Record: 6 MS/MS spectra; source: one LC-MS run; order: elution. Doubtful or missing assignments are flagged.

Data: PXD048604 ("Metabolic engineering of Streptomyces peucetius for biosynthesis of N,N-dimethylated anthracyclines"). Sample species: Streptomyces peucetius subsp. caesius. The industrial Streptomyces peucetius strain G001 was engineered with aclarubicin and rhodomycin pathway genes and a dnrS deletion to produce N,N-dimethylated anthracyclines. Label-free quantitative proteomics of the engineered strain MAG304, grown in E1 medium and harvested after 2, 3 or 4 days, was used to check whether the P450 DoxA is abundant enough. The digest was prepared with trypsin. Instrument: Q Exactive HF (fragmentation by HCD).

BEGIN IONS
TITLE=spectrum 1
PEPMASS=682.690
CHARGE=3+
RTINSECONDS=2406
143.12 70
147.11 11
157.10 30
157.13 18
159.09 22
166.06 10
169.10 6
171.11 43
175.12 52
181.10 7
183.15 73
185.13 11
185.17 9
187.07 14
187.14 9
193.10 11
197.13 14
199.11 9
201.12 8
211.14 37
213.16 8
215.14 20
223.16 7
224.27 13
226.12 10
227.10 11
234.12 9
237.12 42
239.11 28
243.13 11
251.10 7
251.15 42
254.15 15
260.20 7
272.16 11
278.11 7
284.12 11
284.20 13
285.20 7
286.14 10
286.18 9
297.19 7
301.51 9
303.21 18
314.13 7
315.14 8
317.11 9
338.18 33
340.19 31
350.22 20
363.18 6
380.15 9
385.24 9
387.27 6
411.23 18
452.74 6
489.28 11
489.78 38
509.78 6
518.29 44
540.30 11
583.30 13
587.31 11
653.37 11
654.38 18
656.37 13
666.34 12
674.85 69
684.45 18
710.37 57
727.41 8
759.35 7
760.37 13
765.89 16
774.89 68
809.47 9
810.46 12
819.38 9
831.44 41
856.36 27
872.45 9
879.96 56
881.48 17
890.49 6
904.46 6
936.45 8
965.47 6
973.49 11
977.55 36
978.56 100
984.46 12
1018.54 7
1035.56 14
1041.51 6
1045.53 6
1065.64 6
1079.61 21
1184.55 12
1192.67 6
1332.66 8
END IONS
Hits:
  VGEPLEAPTDQYAGAITRR picked at isotope +2	0.90
PTMs: none
Calculated mass: 2043.0385 Da
Explained intensity: 30%
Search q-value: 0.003
Labelled peaks:
157.10  b2+
175.12  y1+
284.12  internal GEP
286.14  b3+
286.18  internal AIT
314.13  internal PTD
340.19  internal EPL
411.23  internal PLEA
509.78  y9-NH3++
518.29  y9++
666.34  y12-NH3++
674.85  y12++
710.37  y13++
765.89  y14-H2O++
774.89  y14++
831.44  y15++
879.96  y16++
890.49  y8-NH3+
1018.54  y9-NH3+

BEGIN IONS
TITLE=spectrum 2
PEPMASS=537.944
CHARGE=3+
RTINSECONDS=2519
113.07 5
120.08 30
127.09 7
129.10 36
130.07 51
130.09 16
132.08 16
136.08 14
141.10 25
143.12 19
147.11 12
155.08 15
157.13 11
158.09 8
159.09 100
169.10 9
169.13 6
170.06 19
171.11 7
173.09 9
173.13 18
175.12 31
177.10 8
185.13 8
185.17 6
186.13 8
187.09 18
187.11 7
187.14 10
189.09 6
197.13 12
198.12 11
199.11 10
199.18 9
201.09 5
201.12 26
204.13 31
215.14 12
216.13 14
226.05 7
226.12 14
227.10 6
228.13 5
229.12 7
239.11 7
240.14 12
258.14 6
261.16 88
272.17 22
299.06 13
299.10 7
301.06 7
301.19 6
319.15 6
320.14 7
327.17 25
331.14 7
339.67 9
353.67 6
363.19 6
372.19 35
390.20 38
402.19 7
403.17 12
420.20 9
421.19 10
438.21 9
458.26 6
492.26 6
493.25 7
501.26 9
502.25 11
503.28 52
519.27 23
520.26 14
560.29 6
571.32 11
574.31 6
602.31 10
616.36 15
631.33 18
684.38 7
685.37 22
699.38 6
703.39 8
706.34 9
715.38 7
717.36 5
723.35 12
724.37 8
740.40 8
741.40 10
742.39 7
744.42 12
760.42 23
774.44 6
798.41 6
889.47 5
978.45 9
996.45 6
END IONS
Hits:
  QAHTVWEGSLLE(cam)GK	0.70
  another sequence or form	0.30
Labelled peaks:
129.10  y1-H2O+
130.09  y1-NH3+
147.11  y1+
159.09  imm W
186.13  y2-H2O+
187.09  y3-NH3++
187.11  y2-NH3+
204.13  y2+
240.14  internal GSL-H2O
258.14  internal GSL
319.15  b3-H2O+
320.14  b3-NH3+
353.67  b6-NH3++
372.19  y3-H2O+
390.20  y3+
420.20  b4-H2O+
421.19  b4-NH3+
438.21  b4+
503.28  y4+
519.27  b5-H2O+
520.26  b5-NH3+
616.36  y5+
703.39  y6+
706.34  b6-NH3+
723.35  b6+
742.39  y13++
760.42  y7+
889.47  y8+
978.45  b9-H2O+
996.45  b9+

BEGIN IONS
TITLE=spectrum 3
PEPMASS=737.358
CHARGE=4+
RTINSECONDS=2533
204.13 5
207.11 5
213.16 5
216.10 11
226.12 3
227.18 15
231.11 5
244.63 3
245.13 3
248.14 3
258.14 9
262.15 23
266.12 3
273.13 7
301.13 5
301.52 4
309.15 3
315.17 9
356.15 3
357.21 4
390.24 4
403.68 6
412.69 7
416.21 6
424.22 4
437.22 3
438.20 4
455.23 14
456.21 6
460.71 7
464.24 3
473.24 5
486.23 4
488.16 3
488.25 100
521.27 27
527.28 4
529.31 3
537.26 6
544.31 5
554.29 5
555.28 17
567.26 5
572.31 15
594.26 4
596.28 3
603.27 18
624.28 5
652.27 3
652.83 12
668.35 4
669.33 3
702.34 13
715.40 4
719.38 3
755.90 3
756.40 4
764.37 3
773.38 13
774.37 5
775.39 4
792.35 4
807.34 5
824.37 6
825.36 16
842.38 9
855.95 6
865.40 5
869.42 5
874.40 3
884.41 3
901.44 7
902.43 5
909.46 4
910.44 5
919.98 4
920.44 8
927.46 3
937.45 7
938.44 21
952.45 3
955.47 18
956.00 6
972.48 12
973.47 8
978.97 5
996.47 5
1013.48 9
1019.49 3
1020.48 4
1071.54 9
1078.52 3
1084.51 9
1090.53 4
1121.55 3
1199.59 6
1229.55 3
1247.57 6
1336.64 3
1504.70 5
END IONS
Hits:
  QFIDHGSGLPTQ(deam)DNVHQVAQAVDPESR	0.55
  QFIDHGSGLPTQDN(deam)VHQVAQAVDPESR	0.35
Labelled peaks (best match):
244.63  y4++
245.13  y2-NH3+
248.14  a2+
258.14  internal SGL
262.15  y2+
266.12  internal HQ
315.17  internal GSGL
412.69  b8-H2O++
486.23  b4-H2O+
488.25  y4+
603.27  y5+
624.28  b5-NH3+
702.34  y6+
773.38  y7+
775.39  y14++
824.37  b8-H2O+
825.36  b8-NH3+
842.38  b8+
865.40  b16-H2O++
874.40  b16++
884.41  y8-NH3+
901.44  y8+
927.46  a9+
937.45  b9-H2O+
938.44  b17++
955.47  b9+
972.48  y9+
978.97  b18-H2O++
996.47  y18++
1071.54  y10+
1078.52  b20-H2O++
1199.59  y11+
1336.64  y12+

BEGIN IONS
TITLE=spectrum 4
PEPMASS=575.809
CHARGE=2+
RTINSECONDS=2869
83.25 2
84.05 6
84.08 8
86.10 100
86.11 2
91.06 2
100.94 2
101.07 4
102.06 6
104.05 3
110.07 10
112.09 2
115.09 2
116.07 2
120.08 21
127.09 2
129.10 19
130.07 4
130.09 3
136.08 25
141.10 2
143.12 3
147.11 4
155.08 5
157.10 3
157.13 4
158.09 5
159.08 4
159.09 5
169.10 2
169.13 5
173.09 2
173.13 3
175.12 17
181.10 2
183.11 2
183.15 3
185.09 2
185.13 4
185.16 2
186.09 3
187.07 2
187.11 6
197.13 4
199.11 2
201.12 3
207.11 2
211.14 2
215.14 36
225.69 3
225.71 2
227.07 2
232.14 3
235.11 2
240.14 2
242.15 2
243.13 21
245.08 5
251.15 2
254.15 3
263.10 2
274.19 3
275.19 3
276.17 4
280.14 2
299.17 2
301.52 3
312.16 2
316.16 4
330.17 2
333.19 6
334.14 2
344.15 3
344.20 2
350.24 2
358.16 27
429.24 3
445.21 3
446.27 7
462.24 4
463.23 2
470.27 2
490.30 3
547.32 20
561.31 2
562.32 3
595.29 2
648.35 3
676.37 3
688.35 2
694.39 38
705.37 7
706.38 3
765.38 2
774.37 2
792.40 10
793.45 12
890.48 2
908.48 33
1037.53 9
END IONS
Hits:
  IEDVFTITGR	0.99
PTMs: none
Calculated mass: 1149.6030 Da
Explained intensity: 60%
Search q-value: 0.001
Labelled peaks:
84.05  imm E-H2O
86.10  imm L/I
102.06  imm E
112.09  imm R-NH3
120.08  imm F
158.09  y1-NH3+
159.08  internal TG
175.12  y1+
215.14  a2+
227.07  internal ED-H2O
232.14  y2+
243.13  b2+
245.08  internal ED
316.16  y3-NH3+
333.19  y3+
344.15  internal EDV
358.16  b3+
446.27  y4+
547.32  y5+
676.37  y6-H2O+
694.39  y6+
793.45  y7+
890.48  y8-H2O+
908.48  y8+
1037.53  y9+

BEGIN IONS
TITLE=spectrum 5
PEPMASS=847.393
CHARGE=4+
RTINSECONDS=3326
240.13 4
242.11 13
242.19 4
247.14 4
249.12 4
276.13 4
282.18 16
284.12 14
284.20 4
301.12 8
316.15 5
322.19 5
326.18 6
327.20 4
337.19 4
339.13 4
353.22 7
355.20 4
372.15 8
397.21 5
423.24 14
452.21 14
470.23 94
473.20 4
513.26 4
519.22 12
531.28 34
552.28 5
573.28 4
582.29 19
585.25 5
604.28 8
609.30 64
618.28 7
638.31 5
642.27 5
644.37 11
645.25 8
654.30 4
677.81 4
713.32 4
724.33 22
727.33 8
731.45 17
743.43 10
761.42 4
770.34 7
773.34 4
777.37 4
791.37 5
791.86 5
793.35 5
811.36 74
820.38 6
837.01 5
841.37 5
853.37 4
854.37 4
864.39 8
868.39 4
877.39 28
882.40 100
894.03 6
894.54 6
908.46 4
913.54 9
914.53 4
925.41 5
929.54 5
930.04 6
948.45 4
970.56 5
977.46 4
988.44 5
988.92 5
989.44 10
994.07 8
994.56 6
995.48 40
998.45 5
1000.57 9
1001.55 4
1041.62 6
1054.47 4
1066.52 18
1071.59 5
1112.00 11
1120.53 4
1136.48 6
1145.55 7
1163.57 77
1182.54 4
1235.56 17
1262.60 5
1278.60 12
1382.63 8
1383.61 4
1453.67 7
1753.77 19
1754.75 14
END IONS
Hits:
  DGDKGGDKDTFVFAGAGDPGSLDPALASDGETFR picked at isotope +1	0.99
PTMs: none
Calculated mass: 3384.5382 Da
Explained intensity: 69%
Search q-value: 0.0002
Labelled peaks:
242.11  internal PGS
247.14  internal FV
249.12  internal TF
276.13  internal FAG
282.18  internal PAL
284.12  internal DPA
301.12  internal GAGD
316.15  internal SLD
322.19  y2+
353.22  internal PALA
355.20  internal PGSL
397.21  internal LDPA
423.24  y3+
470.23  internal PGSLD
473.20  b5+
552.28  y4+
573.28  y11-H2O++
582.29  y11++
585.25  b18+++
609.30  y5+
618.28  b12++
645.25  b7+
724.33  y6+
727.33  b14++
773.34  b8+
791.37  b16++
793.35  y7-H2O+
811.36  y7+
864.39  y8-H2O+
868.39  b18-H2O++
877.39  b18++
882.40  y8+
977.46  y9-H2O+
988.44  b31+++
995.48  y9+
1054.47  b22++
1066.52  y10+
1112.00  b23++
1136.48  b11+
1145.55  y11-H2O+
1163.57  y11+
1235.56  b12+
1278.60  y12+
1382.63  b13+
1453.67  b14+
1753.77  b18+

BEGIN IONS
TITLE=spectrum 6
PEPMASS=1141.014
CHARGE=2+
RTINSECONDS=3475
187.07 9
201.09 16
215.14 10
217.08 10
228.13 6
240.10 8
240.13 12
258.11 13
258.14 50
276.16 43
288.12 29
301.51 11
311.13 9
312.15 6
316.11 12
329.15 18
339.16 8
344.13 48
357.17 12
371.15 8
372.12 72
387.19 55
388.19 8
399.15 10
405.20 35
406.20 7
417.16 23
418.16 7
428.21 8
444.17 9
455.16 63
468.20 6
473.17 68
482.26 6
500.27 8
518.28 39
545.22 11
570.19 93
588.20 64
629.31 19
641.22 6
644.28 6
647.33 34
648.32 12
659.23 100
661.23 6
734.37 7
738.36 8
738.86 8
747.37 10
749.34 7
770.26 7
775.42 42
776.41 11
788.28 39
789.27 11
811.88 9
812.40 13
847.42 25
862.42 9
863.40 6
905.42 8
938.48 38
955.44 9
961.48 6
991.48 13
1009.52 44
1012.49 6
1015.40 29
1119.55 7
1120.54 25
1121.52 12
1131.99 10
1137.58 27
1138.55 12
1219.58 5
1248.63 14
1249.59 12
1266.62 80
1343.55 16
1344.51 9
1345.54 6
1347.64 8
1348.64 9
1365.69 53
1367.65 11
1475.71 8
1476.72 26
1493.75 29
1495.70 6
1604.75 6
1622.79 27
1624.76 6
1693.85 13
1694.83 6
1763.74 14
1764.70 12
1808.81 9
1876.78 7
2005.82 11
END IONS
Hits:
  C(pyrocam)DITDAEQVEQAYKEIEEK	0.70
  another sequence or form	0.30
Labelled peaks:
187.07  internal DA
201.09  internal AE
215.14  internal IT
217.08  internal TD
228.13  internal QV
240.10  internal EQ-H2O
258.11  internal EQ
258.14  y2-H2O+
276.16  y2+
288.12  internal TDA
329.15  internal AEQ
339.16  internal EQV-H2O
344.13  a3+
357.17  internal EQV
372.12  b3+
387.19  y3-H2O+
405.20  y3+
417.16  internal TDAE
455.16  b4-H2O+
473.17  b4+
500.27  y4-H2O+
518.28  y4+
570.19  b5-H2O+
588.20  b5+
629.31  y5-H2O+
641.22  b6-H2O+
647.33  y5+
659.23  b6+
738.36  y12-H2O++
738.86  y12-NH3++
770.26  b7-H2O+
775.42  y6+
788.28  b7+
847.42  y14++
938.48  y7+
1009.52  y8+
1015.40  b9+
1120.54  y9-NH3+
1137.58  y9+
1249.59  y10-NH3+
1266.62  y10+
1343.55  b12+
1365.69  y11+
1476.72  y12-NH3+
1493.75  y12+
1622.79  y13+
1763.74  b15+